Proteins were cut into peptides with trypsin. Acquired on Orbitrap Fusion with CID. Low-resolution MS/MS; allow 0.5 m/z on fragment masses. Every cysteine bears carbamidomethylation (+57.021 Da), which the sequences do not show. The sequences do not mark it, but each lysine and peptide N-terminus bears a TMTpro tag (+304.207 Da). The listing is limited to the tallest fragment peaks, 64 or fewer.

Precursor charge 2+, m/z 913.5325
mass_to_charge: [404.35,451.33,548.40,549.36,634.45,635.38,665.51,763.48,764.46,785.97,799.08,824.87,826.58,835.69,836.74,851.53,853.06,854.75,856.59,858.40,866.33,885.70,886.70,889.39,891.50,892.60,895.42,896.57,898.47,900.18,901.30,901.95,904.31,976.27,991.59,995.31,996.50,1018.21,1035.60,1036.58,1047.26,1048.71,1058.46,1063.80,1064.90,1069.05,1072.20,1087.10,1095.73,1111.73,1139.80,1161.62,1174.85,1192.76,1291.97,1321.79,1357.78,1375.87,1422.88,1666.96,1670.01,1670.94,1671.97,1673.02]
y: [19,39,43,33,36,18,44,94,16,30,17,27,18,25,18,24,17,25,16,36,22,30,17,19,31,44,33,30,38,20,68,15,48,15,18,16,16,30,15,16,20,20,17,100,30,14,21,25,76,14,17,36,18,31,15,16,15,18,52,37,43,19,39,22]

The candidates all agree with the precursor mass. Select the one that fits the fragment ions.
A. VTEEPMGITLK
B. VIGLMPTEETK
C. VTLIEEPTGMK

Answer: A, VTEEPMGITLK. Ion matches (b and y): 14 for A, 5 for B and 8 for C.

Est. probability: 99%
Fragment assignments: y7+ 1063.80, b4+ 763.48, y10+ 1422.88, p-H2O++ 904.31, y3+ 665.51, y1+ 451.33, b3+ 634.45, b8+ 1161.62, y8+ 1192.76, y7+ isotope 1064.90, y5+ 835.69, b7+ 1048.71, b1+ 404.35, b10+ 1375.87, b3+ isotope 635.38, b6+ 991.59, y9+ 1321.79, b4+ isotope 764.46, b10-H2O+ 1357.78